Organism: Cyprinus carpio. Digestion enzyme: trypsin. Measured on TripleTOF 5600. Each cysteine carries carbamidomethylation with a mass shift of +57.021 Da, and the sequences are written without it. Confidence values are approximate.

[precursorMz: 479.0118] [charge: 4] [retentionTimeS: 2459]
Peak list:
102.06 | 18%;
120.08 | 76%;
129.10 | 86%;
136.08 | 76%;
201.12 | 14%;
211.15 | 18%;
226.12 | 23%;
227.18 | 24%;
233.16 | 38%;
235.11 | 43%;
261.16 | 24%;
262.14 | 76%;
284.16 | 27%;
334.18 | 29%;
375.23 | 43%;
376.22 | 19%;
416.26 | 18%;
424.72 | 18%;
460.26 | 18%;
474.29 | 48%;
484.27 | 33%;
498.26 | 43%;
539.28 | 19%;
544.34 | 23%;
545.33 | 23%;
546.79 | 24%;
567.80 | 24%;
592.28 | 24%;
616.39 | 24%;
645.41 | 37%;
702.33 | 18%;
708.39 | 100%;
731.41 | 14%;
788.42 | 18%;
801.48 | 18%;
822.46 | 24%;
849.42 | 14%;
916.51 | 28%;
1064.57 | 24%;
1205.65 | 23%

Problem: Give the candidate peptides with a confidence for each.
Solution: KQHNKDPFPIYAVIDK
Estimated confidence: secure

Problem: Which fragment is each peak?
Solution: imm(F) at 120.08; y1-H2O at 129.10; imm(Y) at 136.08; internal YA at 235.11; y2 at 262.14; internal YAV at 334.18; y3 at 375.23; b7^2+ at 424.72; y4 at 474.29; b8^2+ at 498.26; y5 at 545.33; b9^2+ at 546.79; y6 at 708.39; b10 at 1205.65

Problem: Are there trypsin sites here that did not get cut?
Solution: 2 missed: after K1 and K5.

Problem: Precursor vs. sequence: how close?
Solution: theoretical_mz=479.0124; error=-1.4 ppm.

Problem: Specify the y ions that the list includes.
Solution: y2, y3, y4, y5 and y6.

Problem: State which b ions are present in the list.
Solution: b7, b8, b9 and b10.